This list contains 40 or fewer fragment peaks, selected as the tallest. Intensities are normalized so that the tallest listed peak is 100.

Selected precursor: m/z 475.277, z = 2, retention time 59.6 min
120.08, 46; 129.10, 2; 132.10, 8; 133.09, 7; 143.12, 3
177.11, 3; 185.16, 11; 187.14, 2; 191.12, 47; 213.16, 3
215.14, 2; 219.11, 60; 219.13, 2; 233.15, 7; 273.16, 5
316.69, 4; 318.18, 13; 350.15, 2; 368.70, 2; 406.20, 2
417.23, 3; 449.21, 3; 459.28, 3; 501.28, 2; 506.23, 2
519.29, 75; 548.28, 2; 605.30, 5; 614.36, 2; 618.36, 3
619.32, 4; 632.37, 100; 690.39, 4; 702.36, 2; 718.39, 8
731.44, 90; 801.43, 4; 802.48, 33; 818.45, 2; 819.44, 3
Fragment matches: 132.10 y1, 219.13 y2, 519.29 y5, 632.37 y6, 316.69 y6 2+, 731.44 y7, 802.48 y8, 219.11 b2, 318.18 b3, 818.45 b8, 501.28 y5-H2O, 614.36 y6-H2O, 801.43 b8-NH3, 191.12 a2, 185.16 internal VI-CO, 213.16 internal VI, 120.08 Imm-F
Candidate: FAVIGRSSL
Assignment confidence: 99%
Explained intensity: 86%
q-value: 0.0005
Protein: ATP-binding cassette sub-family C member 3 (ABCC3, O15438)
Location: 1213-1221
Species: Homo sapiens
Order not shown by the fragments: G5-S7

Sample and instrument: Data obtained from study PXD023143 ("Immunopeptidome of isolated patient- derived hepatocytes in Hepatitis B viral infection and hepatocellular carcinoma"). Sample from Homo sapiens. Experimental condition: extract: HLA-I bound peptides (immunoprecipitation). Protease digestion: not performed. Note that the data were acquired on Orbitrap Fusion Lumos with HCD fragmentation.